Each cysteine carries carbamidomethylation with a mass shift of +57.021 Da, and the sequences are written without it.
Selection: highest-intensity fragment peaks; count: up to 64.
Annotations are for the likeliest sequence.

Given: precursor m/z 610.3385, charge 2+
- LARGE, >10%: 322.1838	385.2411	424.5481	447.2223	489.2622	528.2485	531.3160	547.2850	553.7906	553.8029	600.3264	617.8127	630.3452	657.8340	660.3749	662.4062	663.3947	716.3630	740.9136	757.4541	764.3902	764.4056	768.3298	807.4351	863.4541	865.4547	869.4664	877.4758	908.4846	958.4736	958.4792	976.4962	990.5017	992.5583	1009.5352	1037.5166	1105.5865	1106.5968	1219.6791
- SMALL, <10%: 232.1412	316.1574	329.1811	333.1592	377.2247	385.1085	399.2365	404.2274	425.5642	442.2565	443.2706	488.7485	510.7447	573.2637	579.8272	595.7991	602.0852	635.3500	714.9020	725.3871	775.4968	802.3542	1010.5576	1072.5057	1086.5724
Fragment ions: 232.1412 is y2, 547.2850 is y5, 660.3749 is y6, 807.4351 is y7, 404.2274 is y7++, 908.4846 is y8, 1009.5352 is y9, 1106.5968 is y10, 553.7906 is y10++, 1219.6791 is prec, 447.2223 is int PTTF
Match: LPTTFISIDGR [99%]
Modified residues: none
Monoisotopic mass: 1218.6608 Da
Matched intensity: 47%
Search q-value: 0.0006
Order not fixed by the main ion series: S7-D9, G10-R11

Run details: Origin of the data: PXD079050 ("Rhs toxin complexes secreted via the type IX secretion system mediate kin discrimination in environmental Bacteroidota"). Material from Chryseobacterium nematophagum was analysed. The digestion used trypsin. MS/MS acquired on timsTOF HT.